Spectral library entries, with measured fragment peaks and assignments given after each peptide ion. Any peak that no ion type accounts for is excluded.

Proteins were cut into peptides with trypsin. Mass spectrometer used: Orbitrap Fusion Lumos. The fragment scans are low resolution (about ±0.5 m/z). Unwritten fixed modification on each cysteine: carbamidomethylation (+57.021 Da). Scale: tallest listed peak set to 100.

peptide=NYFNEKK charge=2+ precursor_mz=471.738
250.13; 100 "a2+"
665.36; 90 "y5+"
136.07; 69 "Y immonium"
120.10; 37 "F immonium"
275.14; 31 "y2+"
518.29; 29 "y4+"
129.10; 28 "y1-H2O+"
828.36; 25 "y6+"
147.09; 17 "y1+"
278.13; 13 "b2+"
501.24; 11 "y4-NH3+"
386.24; 10 "y3-H2O+"
404.30; 8 "y3+"
425.18; 7 "b3+"
333.23; 5 "y5++"
500.35; 5 "y4-H2O+"
502.25; 4 "y4-NH3+ M+1"
Certainty: 99%